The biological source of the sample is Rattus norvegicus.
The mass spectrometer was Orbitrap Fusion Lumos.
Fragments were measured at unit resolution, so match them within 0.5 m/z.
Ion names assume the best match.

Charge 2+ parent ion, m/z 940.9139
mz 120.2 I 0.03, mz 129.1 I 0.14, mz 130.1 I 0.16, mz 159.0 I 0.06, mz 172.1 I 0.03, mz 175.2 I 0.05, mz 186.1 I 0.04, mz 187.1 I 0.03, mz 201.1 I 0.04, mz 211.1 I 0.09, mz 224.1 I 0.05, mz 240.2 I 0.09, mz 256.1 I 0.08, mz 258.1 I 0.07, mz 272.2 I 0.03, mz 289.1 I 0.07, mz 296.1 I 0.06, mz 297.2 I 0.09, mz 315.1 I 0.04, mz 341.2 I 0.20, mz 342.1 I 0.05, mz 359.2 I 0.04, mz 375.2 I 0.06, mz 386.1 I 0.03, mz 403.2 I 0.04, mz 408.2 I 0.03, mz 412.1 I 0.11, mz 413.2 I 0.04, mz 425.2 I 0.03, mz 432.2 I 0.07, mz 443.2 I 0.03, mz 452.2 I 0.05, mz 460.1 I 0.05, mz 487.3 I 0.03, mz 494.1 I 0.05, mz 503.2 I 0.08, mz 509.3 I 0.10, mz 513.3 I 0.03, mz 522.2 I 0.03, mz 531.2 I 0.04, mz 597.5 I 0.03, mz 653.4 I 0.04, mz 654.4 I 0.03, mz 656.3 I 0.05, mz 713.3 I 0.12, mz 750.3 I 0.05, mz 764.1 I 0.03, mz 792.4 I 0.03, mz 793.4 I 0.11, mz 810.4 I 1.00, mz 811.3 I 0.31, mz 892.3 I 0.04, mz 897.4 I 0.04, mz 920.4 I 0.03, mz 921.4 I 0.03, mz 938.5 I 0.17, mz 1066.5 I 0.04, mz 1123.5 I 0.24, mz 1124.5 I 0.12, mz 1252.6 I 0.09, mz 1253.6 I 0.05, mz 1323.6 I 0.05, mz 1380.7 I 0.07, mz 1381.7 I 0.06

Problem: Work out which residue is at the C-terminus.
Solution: Residue: arginine (R).

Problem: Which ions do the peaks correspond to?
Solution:
175.2 y1
289.1 y3
452.2 y4
509.3 y5
656.3 y6
713.3 y7
810.4 y8
938.5 y9
1066.5 y10
1123.5 y11
1252.6 y12
1323.6 y13
1380.7 y14
315.1 b2
272.2 y3-NH3
792.4 y8-H2O
793.4 y8-NH3
920.4 y9-H2O
403.2 b3-H3PO4
460.1 b4-H3PO4
531.2 b5-H3PO4
487.3 b9-H3PO4 2+
159.0 immonium W
811.3 y8 isotope
1124.5 y11 isotope
1253.6 y12 isotope
1381.7 y14 isotope

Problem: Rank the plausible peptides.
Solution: FS(ph)WGAEGQKPGFGYGGR 0.99